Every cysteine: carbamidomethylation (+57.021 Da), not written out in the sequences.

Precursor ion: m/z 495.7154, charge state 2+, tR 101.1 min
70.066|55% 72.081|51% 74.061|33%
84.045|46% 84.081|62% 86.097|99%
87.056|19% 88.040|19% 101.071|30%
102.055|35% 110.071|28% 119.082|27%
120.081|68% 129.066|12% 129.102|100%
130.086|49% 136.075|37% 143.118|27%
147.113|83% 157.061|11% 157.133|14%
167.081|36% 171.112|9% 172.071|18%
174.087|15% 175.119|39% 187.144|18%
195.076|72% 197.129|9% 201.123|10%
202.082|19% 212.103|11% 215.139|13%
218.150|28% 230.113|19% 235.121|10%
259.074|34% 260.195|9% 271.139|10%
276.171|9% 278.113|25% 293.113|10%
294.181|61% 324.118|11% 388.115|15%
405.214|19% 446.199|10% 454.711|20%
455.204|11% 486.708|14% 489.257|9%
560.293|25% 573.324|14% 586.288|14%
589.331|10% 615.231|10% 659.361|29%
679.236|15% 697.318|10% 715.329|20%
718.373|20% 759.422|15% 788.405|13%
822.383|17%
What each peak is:
y(1) +K	147.113
y(2) +F	294.181
y(4) +YE	586.288
y(5) +E	715.329
y(1)-H2O	129.102
y(1)-NH3	130.086
y(2)-H2O	276.171
y(3)-H2O	405.214
y(5)-H2O	697.318
b(2)-CH4SO	212.103
b(2)-NH3	259.074
b(3)-NH3	388.115
b(5)-H2O	679.236
a(1)	101.071
prec-H2O^2+	486.708
imm E-H2O	84.045
imm K-NH3	84.081
imm E	102.055
imm F	120.081
imm Y	136.075
First choice: QM(ox)EYEFK (confident, 99%)
Mods: oxidation on M2 | Chemical formula: C44H63N9O15S | Backbone bonds with an ion: 4 of 6 | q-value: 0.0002 | Organism: Danio rerio | Neutral mass: 989.416 Da | Residues the ladder does not order: Q1-M2, Y4-E5

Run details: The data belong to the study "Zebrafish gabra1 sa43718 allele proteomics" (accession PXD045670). The sample is from Danio rerio. TCA precipitation, PreOmics iST tryptic digestion, C18 nanoLC (180 min gradient), Q Exactive Plus DDA top10 positive mode, label-free spectral counts. The sample: material: whole brain homogenate. Proteins were subjected to digestion with trypsin.